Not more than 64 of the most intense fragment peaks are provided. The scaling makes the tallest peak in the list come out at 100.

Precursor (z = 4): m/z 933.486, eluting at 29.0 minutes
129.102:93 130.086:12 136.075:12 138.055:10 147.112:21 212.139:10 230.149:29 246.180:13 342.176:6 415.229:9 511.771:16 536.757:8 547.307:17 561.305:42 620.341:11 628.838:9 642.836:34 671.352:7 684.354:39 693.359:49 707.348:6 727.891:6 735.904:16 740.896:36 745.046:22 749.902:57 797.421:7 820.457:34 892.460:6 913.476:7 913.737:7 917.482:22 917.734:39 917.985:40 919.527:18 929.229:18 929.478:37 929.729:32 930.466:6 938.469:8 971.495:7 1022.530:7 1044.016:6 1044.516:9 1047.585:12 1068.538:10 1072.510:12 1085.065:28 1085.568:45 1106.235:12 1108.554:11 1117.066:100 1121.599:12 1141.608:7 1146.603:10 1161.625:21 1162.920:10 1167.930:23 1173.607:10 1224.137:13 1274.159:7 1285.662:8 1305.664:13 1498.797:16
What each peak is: 147.112: y1 | 246.180: y2 | 620.341: y5 | 820.457: y7 | 919.527: y8 | 1047.585: y9 | 1161.625: y10 | 1068.538: y18²⁺ | 1117.066: y19²⁺ | 745.046: y19³⁺ | 1173.607: y20²⁺ | 1224.137: y21²⁺ | 1305.664: y22²⁺ | 1106.235: y28³⁺ | 1167.930: y30³⁺ | 230.149: b2 | 415.229: b4 | 797.421: b7 | 1022.530: b9 | 511.771: b9²⁺ | 1121.599: b10 | 561.305: b10²⁺ | 642.836: b11²⁺ | 693.359: b12²⁺ | 1498.797: b13 | 749.902: b13²⁺ | 1285.662: b22²⁺ | 129.102: y1-H2O | 130.086: y1-NH3 | 1085.065: y19-CH4SO²⁺ | 1108.554: y19-NH3²⁺ | 1141.608: y20-CH4SO²⁺ | 212.139: b2-H2O | 684.354: b12-H2O²⁺ | 740.896: b13-H2O²⁺ | 917.482: prec-CH4SO⁴⁺ | 929.229: prec-NH3⁴⁺ | 342.176: int(NQV) | 136.075: imm Y | 917.734: prec-CH4SO⁴⁺ isotope | 917.985: prec-CH4SO⁴⁺ 2nd isotope | 929.478: prec-NH3⁴⁺ isotope | 929.729: prec-NH3⁴⁺ 2nd isotope | 1085.568: y19-CH4SO²⁺ isotope
Sequences that fit:
* TKGQPREPQVYTLPPSREEM(+15.99)TKNQVSLTC(+57.02)LVK 99%
PTMs: oxidation on M20 and carbamidomethylation on C29 | Formula: C160H268N46O52S2 | Residues the ladder does not order: T1-K2, G3-Q4, P5-E7, P8-Q9, P15-K22, S26-L27, T28-L30

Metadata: The sample was obtained from Homo sapiens. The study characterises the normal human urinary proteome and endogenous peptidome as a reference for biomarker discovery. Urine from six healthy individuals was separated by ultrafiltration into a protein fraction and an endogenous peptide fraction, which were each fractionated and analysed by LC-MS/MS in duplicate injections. Sample conditions: material: urine; clinical group: healthy; extract: protein fraction (ultrafiltration retentate, digested); fraction: fraction 7-9; method: LC-MS/MS, Q Exactive. Acquired with HCD fragmentation.